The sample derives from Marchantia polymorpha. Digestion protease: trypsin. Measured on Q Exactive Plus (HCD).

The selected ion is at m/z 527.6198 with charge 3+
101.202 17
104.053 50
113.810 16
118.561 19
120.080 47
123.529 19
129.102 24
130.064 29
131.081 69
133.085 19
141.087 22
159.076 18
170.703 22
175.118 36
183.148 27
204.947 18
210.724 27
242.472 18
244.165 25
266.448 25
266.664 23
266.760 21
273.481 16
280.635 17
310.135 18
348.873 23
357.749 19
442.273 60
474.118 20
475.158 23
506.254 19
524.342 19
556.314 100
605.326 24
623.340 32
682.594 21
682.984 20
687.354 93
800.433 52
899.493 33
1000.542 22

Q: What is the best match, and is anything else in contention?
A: SAPDPLTVIMNGPIR (prob. 0.99)

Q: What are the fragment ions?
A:
m/z 104.053: imm(M)
m/z 131.081: a2
m/z 159.076: b2
m/z 175.118: y1
m/z 310.135: PDP internal
m/z 442.273: y4
m/z 524.342: PLTVI internal
m/z 556.314: y5
m/z 687.354: y6
m/z 800.433: y7
m/z 899.493: y8
m/z 1000.542: y9

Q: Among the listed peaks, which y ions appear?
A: y1, y4, y5, y6, y7, y8 and y9.

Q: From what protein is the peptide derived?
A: Carboxypeptidase (AXG93_4875s1090, A0A176WML6), residues 329 to 343 (shared; other genes: 1).

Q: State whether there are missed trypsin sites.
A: The peptide contains none.

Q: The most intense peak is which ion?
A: m/z 556.314, ion y5, the last 5 residues (NGPIR), charge 1+.